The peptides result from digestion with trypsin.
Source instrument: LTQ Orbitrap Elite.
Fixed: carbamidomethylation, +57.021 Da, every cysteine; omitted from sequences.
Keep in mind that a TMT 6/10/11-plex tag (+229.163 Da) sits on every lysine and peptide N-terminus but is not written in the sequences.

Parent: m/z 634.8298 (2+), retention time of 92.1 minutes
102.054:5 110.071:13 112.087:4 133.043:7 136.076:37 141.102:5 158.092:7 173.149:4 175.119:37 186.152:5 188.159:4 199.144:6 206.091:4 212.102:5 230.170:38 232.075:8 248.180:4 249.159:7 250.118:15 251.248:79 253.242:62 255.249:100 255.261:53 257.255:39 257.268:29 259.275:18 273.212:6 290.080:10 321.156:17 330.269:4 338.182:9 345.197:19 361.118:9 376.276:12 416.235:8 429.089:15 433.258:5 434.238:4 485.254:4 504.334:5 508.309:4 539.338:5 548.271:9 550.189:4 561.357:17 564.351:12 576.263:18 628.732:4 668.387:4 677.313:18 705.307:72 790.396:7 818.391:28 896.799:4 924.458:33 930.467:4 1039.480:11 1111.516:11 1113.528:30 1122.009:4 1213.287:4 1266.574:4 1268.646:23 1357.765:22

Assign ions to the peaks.
175.119 y1 | 338.182 y2 | 564.351 y4 | 924.458 y7 | 345.197 b1 | 416.235 b2 | 576.263 b3 | 705.307 b4 | 818.391 b5 | 158.092 y1-NH3 | 321.156 y2-NH3 | 433.258 y3-H2O | 434.238 y3-NH3 | 548.271 a3 | 677.313 a4 | 790.396 a5 | 1268.646 p | 361.118 int ACE | 102.054 immonium E | 112.087 immonium R-NH3 | 133.043 immonium C(cam) | 136.076 immonium Y | 230.170 tag ion

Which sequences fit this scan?
DACEILYR (0.99)

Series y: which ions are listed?
y1, y2, y4 and y7.